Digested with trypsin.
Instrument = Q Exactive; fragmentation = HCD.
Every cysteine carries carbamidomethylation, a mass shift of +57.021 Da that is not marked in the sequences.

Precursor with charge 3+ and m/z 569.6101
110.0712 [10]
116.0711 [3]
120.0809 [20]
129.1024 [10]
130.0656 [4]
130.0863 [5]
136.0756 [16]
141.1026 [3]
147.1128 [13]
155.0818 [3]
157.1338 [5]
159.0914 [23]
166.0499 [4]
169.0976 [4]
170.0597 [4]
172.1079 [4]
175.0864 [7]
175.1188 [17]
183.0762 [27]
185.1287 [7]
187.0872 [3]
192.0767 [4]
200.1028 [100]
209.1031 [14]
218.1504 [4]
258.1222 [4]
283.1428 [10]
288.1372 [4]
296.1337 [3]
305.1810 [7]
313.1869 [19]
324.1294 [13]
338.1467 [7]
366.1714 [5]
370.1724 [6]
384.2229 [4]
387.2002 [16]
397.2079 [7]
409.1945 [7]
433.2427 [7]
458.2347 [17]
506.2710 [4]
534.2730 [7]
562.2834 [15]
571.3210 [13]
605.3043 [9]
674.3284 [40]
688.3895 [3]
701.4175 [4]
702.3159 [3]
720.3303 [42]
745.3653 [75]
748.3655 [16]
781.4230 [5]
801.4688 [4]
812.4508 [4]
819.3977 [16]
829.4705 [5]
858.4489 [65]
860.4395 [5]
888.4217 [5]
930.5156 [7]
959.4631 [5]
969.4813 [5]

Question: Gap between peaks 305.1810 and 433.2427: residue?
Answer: The distance between the peaks is 128.0617, which fits the residue mass of glutamine (Q), 128.0586.

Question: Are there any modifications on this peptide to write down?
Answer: Yes. Modification list: deamidation on N1.

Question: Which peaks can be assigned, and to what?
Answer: 110.0712: immonium H | 129.1024: y1-H2O | 130.0863: y1-NH3 | 147.1128: y1 | 159.0914: immonium W | 218.1504: y2 | 296.1337: a3 | 305.1810: y3 | 324.1294: b3 | 366.1714: y6-NH3 2+ | 397.2079: int PIAD | 409.1945: b8 2+ | 433.2427: y4 | 506.2710: a5 | 534.2730: b5 | 562.2834: y5 | 605.3043: b6 | 702.3159: b7-H2O | 720.3303: b7 | 748.3655: y6 | 819.3977: y7 | 888.4217: b9 | 959.4631: b10 | 969.4813: y9-H2O

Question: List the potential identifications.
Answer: N(deam)AHPIADPAAWEQSAK [confident]

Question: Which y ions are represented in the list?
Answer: y1, y2, y3, y4, y5, y6 and y7.

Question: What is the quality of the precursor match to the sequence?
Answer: The calculated m/z comes out at 569.6093, for an error of +1.4 ppm.